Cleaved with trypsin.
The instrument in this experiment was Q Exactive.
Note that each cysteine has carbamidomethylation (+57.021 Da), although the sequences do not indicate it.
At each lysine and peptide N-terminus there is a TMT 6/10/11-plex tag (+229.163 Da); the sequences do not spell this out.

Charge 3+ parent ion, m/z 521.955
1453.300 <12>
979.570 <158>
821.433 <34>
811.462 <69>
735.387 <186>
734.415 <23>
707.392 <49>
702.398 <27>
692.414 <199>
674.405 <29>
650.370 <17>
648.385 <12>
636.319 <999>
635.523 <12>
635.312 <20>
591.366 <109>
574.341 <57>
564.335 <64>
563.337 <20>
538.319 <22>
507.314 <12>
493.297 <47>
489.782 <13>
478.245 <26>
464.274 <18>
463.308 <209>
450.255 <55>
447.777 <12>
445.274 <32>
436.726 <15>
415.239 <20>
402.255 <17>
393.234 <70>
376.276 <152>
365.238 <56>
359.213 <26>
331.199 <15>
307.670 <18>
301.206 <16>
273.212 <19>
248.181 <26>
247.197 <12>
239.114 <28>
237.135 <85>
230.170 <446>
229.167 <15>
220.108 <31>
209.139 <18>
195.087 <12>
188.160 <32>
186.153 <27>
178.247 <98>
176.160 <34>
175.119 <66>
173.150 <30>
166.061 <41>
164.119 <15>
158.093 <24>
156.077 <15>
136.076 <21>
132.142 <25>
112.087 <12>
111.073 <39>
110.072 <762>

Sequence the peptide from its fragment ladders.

Precursor: m/z 521.955; charge: 3+; neutral mass: 1562.843 Da.

y series, reading in from the C-terminus, initial value water plus a proton (19.018):
y1 376.276: +357.258 = K(+229.16)
y2 463.308: +87.032 = S
y3 591.366: +128.058 = Q
y4 692.414: +101.048 = T
MH+ minus the last y ion: 871.44 = residues left unassigned

b series | from N-terminus | start H+ (1.007):
b1 393.234: +392.227 = Y with the terminal +229.16
b2 450.255: +57.021 = G
b(n) 636.319: +186.064 = a gap (could be W, or A + D, or E + G, in either order)
b(n) 735.387: +99.068 = V

Given the precursor mass, the b ion at 735.387 and the y ion at 692.414 break bonds that are 137.06 apart: H

So far the sequence reads YG[186.064]VHTQSK, with masses in place of the unread parts.

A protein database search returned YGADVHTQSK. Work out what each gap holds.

The gap of 186.064 is AD, calculated 186.064.
The peptide's calculated mass is 1562.846 Da.

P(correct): 99%
Fragment assignments: 110.07 [imm H], 136.08 [imm Y], 209.14 [internal-VH-CO], 230.17 [whole tag], 237.14 [internal-VH], 239.11 [internal-HT], 365.24 [a1], 376.28 [y1], 393.23 [b1], 415.24 [y5²⁺], 436.73 [b6²⁺], 450.26 [b2], 463.31 [y2], 478.25 [b7-H2O²⁺], 493.30 [a3], 574.34 [y3-NH3], 591.37 [y3], 636.32 [b4], 674.41 [y4-H2O], 692.41 [y4], 707.39 [a5], 735.39 [b5], 811.46 [y5-H2O]